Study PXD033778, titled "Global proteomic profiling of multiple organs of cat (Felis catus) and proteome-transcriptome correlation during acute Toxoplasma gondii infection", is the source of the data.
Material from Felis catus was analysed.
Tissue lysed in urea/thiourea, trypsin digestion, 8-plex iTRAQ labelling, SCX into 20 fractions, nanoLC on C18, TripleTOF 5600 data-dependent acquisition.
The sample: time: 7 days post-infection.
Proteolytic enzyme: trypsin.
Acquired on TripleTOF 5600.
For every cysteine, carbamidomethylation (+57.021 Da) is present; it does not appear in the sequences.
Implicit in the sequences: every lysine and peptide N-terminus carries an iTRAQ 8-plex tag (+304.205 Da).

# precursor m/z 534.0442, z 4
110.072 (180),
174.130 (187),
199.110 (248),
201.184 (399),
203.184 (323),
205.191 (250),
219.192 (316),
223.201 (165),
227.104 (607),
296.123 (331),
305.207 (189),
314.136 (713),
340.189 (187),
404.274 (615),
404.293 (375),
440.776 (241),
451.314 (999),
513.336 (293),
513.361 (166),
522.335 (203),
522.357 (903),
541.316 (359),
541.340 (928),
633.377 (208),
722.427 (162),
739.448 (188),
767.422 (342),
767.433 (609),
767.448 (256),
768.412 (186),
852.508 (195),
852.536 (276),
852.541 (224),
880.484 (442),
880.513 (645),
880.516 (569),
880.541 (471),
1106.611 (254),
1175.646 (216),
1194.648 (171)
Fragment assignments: y1 (451.314) | y2 (522.357) | y4 (722.427) | b1 (404.274) | b2 (541.340) | b4 (767.433) | b5 (880.516) | b7 (1106.611) | y3-H2O (633.377) | b8-H2O (1175.646) | a2 (513.336) | internal PE (227.104) | internal PES-H2O (296.123) | internal PES (314.136) | imm. H (110.072)
Ranked matches:
1. VHPEIPESMSAEAK (90%)
Chemical formula: C79[13C]14H153N23[15N]2O29S | Error: +3.7 ppm | Matched intensity: 52% | Bonds covered: 8 of 13 | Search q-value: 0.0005 | Protein: mitogen-activated protein kinase kinase kinase (MAP3K5, A0ABI7WVH5) | Position in protein: 891-904 | Species: Felis catus | Measured neutral mass: 2132.148 Da